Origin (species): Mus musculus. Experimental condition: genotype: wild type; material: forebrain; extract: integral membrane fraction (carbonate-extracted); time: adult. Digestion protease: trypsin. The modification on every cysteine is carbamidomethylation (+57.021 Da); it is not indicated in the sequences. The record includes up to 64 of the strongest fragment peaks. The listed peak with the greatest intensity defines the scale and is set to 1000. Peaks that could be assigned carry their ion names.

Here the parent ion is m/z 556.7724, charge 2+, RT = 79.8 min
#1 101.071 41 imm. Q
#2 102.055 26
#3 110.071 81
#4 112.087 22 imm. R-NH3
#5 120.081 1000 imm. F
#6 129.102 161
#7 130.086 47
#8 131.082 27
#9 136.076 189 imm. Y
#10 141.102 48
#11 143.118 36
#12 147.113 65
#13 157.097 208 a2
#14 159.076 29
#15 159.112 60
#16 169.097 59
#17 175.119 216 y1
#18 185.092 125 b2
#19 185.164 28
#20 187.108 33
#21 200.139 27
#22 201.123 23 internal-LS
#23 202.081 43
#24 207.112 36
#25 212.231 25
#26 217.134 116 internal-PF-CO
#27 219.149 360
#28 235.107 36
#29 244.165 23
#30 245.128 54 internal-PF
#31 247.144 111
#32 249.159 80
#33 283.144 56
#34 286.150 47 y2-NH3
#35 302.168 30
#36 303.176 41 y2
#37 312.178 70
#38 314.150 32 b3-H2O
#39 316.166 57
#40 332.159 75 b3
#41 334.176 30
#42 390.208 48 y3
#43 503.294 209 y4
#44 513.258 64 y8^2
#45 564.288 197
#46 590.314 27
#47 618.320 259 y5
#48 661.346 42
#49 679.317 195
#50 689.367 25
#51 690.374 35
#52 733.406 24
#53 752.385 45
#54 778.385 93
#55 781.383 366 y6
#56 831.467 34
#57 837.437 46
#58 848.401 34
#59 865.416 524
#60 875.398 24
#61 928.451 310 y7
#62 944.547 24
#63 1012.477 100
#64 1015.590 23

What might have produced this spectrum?
1. SPFYDLSQR (prob. 0.99)

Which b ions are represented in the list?
b2 and b3.

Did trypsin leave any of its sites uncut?
No, none.

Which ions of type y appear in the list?
y1, y2, y3, y4, y5, y6, y7 and y8.

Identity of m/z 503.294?
m/z 503.294, ion y4, the last 4 residues (LSQR), charge 1+.